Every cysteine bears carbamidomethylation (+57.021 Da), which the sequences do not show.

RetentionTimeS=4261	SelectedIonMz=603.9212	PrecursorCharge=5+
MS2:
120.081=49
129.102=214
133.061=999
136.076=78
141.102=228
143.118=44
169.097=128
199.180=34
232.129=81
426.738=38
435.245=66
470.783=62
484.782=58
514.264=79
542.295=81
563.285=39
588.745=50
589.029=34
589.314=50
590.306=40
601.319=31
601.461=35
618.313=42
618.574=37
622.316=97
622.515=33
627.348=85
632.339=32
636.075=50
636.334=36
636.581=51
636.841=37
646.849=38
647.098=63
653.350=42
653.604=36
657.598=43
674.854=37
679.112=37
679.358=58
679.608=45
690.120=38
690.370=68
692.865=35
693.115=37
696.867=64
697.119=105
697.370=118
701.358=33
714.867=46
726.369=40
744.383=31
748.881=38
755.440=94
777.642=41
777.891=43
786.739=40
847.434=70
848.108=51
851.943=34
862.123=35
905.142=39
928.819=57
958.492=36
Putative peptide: DRIELKNVDFGYNKQSGHKQLLEAVN [probable]
Modifications: none
Chemical formula: C132H211N39O42
Calculated mass: 3014.5574 Da
Backbone bonds with an ion: 12 of 25
From protein: Uncharacterized protein LOC113508955 (LOC113508955, A0A7E5X420)
Protein positions: 175-200
Protein's organism: Trichoplusia ni
Order taken from the database: D1-E4, F10-H18, K19-Q20
Peak identities: {"immonium F": 120.081, "y1": 133.061, "immonium Y": 136.076, "y2": 232.129, "b7-NH3^2": 426.738, "b7^2": 435.245, "b8^2": 484.782, "b4": 514.264, "b9^2": 542.295, "y11-H2O^2": 589.314, "b5": 627.348, "y12-H2O^2": 653.350, "b18^3": 701.358, "b6": 755.440, "b20^3": 786.739, "b22^3": 862.123, "b23^3": 905.142, "b24^3": 928.819, "y17-NH3^2": 958.492}

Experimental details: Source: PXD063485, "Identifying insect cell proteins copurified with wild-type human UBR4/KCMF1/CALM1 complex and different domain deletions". Material from Trichoplusia ni was analysed. The sample: strain: High Five cells; material: purified recombinant human UBR4/KCMF1/CALM1 complex with copurified insect proteins; extract: HisTrap affinity and size-exclusion purification. Protease used: Asp-N. Precursors were fragmented using HCD; instrument: Orbitrap Exploris 480.